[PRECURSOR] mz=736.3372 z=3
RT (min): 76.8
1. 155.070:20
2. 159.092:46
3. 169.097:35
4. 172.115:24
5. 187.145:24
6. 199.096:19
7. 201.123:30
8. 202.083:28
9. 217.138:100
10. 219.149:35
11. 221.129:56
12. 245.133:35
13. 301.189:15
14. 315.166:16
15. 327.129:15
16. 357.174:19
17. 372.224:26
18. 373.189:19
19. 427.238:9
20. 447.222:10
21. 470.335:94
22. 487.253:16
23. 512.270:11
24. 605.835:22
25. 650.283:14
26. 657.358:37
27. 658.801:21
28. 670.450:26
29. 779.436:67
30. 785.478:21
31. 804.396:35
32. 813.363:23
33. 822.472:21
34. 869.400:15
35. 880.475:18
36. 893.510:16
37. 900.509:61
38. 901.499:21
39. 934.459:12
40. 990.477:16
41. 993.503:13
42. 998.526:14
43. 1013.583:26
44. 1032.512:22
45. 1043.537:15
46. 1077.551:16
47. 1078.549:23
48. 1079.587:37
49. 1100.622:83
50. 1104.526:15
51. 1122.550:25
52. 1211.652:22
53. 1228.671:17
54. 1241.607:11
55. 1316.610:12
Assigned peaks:
301.189  y3
372.224  y4
487.253  y5
657.358  y7
804.396  y8
990.477  y9
1104.526  y10
1316.610  y12
658.801  y12++
650.283  y12-NH3++
219.149  a2
159.092  imm. W
Best match: FVTDEEGIPDNWM[Oxidation]GLDAGPK
Estimated confidence: good, 90%
Also possible: none in contention
Chemical formula: C97H143N23O34S; Calculated mass: 2205.9889 Da; Error: +0.4 ppm; Matched intensity: 19%; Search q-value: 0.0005; Source protein: Phosphoglycerate kinase (PGK, P27362); Precursor neutral mass: 2205.990 Da
Probable second peptide in the scan: MLQSLDDSLPLIK, 2+, precursor 736.91. Ions: b2 245.133, y4 470.335, y6 670.450, y7 785.478, y8 900.509, y10 1100.622

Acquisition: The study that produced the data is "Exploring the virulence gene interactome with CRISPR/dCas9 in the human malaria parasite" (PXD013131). Sample: Plasmodium falciparum 3D7. The sample: strain: 3D7. Digestion protease: trypsin. Run on Q Exactive HF-X, fragmented with HCD.